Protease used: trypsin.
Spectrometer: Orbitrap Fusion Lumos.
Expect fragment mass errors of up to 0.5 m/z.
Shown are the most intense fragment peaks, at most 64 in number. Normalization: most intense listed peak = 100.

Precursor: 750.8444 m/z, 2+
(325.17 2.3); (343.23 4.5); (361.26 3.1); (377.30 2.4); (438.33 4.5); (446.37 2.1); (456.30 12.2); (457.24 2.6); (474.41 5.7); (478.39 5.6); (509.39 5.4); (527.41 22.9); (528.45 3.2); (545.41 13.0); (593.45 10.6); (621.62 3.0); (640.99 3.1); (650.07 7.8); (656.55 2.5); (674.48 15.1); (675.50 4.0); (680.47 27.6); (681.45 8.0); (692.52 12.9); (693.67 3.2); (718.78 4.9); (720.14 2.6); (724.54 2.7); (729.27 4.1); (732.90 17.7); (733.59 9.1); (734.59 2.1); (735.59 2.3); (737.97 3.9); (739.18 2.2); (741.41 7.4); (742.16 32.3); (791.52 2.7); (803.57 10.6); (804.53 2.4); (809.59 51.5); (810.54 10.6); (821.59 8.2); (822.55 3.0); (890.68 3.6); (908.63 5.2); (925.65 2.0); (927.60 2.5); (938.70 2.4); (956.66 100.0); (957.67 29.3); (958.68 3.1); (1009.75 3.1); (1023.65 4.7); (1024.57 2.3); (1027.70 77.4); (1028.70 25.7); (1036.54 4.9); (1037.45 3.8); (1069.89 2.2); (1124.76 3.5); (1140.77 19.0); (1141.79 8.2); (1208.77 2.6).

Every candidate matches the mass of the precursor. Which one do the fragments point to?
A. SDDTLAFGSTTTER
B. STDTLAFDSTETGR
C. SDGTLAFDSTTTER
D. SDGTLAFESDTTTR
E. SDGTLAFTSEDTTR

D: SDGTLAFESDTTTR. Matched b and y ions per candidate: 1 for A, 4 for B, 11 for C, 18 for D and 14 for E.

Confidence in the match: 0.99
Peak annotations: 343.23 (b4-H2O) | 361.26 (b4) | 377.30 (y3) | 446.37 (a5) | 456.30 (b5-H2O) | 457.24 (b5-H2O 13C) | 474.41 (b5) | 478.39 (y4) | 527.41 (b6-H2O) | 545.41 (b6) | 593.45 (y5) | 621.62 (y11^2+) | 650.07 (y12^2+) | 674.48 (b7-H2O) | 675.50 (b7-H2O 13C) | 680.47 (y6) | 681.45 (y6 13C) | 692.52 (b7) | 693.67 (b7 13C) | 742.16 (prec-H2O^2+) | 791.52 (y7-H2O) | 803.57 (b8-H2O) | 804.53 (b8-H2O 13C) | 809.59 (y7) | 810.54 (y7 13C) | 821.59 (b8) | 822.55 (b8 13C) | 908.63 (b9) | 938.70 (y8-H2O) | 956.66 (y8) | 957.67 (y8 13C) | 1023.65 (b10) | 1024.57 (b10 13C) | 1027.70 (y9) | 1028.70 (y9 13C) | 1124.76 (b11) | 1140.77 (y10) | 1141.79 (y10 13C)